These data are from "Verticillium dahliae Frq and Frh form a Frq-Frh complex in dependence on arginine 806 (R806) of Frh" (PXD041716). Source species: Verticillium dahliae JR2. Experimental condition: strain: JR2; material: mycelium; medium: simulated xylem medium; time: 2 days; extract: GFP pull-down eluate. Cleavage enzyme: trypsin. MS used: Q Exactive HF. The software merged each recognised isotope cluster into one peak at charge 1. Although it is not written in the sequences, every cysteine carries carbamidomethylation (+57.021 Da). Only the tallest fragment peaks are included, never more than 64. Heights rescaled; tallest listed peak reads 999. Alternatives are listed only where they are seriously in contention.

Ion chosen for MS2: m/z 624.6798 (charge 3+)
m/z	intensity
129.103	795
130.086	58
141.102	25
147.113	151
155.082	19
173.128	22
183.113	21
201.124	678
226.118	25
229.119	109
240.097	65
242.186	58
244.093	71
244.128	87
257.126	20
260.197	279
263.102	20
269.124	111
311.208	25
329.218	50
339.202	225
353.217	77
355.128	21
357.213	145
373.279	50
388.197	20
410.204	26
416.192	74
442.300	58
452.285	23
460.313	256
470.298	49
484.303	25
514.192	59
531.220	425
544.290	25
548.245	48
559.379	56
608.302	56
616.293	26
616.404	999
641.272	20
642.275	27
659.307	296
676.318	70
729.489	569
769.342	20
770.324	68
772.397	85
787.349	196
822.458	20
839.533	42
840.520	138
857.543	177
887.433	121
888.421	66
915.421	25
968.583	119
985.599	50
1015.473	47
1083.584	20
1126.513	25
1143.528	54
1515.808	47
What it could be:
  DLKPGNFDQQLGVSIIK (confidence 99%)
Theoretical neutral mass: 1871.0153 Da; Precursor error: +1.2 ppm; Intensity explained: 83%; Bond coverage: 12 of 16; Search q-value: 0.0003; Order taken from the database: D1-L2, P4-F7
Peak assignments: 129.103 y1-H2O, 130.086 y1-NH3, 147.113 y1, 155.082 int(PG), 201.124 a2, 226.118 int(GVS-H2O), 229.119 b2, 242.186 y2-H2O, 244.093 int(DQ), 244.128 int(GVS), 257.126 int(QQ), 260.197 y2, 263.102 int(FD), 269.124 int(PGN), 329.218 a3, 339.202 b3-H2O, 357.213 b3, 373.279 y3, 416.192 int(PGNF), 442.300 y4-H2O, 460.313 y4, 484.303 y9-H2O++, 531.220 int(PGNFD), 559.379 y5, 608.302 b6-NH3, 616.404 y6, 729.489 y7, 772.397 b7, 822.458 y15++, 839.533 y8-H2O, 840.520 y8-NH3, 857.543 y8, 887.433 b8, 968.583 y9-NH3, 985.599 y9, 1015.473 b9, 1126.513 b10-NH3, 1143.528 b10, 1515.808 y14